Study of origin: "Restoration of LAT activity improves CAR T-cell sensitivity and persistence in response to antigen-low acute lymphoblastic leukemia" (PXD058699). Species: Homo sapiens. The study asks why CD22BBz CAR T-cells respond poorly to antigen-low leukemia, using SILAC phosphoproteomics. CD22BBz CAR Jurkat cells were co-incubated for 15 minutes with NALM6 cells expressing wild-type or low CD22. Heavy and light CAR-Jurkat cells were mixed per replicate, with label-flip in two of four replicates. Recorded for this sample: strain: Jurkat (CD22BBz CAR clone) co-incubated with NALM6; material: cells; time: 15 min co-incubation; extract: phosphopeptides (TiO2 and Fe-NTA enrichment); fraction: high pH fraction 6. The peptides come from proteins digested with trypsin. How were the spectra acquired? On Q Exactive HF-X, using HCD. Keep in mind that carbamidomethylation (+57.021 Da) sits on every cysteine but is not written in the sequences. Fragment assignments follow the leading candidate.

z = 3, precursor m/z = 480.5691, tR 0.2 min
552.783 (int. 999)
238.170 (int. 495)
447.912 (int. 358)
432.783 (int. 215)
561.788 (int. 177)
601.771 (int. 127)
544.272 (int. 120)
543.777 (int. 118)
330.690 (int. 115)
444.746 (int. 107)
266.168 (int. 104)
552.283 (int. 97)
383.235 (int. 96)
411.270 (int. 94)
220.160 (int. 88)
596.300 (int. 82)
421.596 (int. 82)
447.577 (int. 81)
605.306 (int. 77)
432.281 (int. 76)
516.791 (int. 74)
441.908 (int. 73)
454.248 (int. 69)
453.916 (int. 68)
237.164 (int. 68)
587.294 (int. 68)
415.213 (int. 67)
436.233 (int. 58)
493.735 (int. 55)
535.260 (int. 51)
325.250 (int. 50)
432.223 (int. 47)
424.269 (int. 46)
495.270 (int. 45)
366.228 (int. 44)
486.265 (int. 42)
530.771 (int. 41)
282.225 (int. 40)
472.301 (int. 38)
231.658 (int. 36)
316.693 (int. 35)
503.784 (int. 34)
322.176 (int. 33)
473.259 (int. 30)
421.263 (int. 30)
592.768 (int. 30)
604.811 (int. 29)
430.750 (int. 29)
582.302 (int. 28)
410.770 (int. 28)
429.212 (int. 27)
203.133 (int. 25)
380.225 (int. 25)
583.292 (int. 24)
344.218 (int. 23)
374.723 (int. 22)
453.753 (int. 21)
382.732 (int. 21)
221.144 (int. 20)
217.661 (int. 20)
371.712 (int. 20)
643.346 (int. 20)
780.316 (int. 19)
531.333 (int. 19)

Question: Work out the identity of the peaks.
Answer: 238.170 = y2 | 454.248 = y4 | 583.292 = y5 | 325.250 = b2 | 231.658 = b3++ | 429.212 = b6++ | 493.735 = b7++ | 601.771 = b9++ | 220.160 = y2-H2O | 221.144 = y2-NH3 | 436.233 = y4-H2O | 531.333 = b4-H3PO4 | 266.168 = b4-H3PO4++ | 330.690 = b5-H3PO4++ | 380.225 = b6-H3PO4++ | 444.746 = b7-H3PO4++ | 495.270 = b8-H3PO4++ | 552.783 = b9-H3PO4++ | 592.768 = b9-H2O++ | 596.300 = b10-H3PO4++ | 447.912 = precursor-H3PO4+++

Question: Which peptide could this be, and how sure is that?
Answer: R(+6)R(+6)HS(ph)EVETDSK(+4)
P(correct): 0.90

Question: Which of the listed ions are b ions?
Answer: b2, b3, b6, b7 and b9.

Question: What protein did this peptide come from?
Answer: Cell growth-regulating nucleolar protein (LYAR, Q9NX58), residues 273 to 283.

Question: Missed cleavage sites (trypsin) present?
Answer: No missed sites.